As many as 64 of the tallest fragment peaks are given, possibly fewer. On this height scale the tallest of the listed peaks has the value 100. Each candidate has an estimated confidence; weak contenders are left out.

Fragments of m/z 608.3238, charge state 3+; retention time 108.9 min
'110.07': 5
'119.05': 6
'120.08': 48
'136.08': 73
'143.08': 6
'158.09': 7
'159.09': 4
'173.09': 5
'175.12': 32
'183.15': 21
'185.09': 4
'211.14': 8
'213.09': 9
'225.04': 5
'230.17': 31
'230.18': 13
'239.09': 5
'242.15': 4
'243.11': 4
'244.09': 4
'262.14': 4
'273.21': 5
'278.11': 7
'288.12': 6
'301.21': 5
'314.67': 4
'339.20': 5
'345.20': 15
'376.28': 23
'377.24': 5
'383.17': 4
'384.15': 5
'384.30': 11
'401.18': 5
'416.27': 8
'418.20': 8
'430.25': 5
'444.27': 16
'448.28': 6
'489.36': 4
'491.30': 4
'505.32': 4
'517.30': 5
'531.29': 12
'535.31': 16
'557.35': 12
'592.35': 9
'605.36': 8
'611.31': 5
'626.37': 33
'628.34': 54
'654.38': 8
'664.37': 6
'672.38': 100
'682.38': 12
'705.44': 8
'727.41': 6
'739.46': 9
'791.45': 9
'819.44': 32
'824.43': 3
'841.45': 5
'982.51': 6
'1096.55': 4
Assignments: y_1 (175.12), y_3 (418.20), y_4 (531.29), y_5 (628.34), y_5^2 (314.67), y_6 (727.41), y_7 (841.45), b_1 (345.20), b_2 (444.27), b_3 (557.35), b_4 (672.38), b_5 (819.44), b_6 (982.51), b_7 (1096.55), y_1-NH3 (158.09), y_3-NH3 (401.18), y_5-NH3 (611.31), y_7-NH3 (824.43), a_2 (416.27), a_5 (791.45), internal PI-CO (183.15), internal PI (211.14), internal IQ (242.15), internal QD (244.09), internal YN (278.11), internal PIQ (339.20), imm. F (120.08), imm. Y (136.08), intact tag (230.17)
Proposed sequence: [TMT6plex]-DVLDFYNVPIQDR
Match probability: 0.99
Not ruled out: nothing close
Formula: C80[13C]4H128N19[15N]O25
Error: +1.7 ppm
Share of listed intensity explained: 67%
Neutral mass: 1821.950 Da
Order taken from the database: Q11-D12

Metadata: Sample species: Homo sapiens. Recorded for this sample: run type: fraction series; material: cells; fraction: 3. The protease used was trypsin. The instrument was Q Exactive HF, and the fragmentation method was HCD.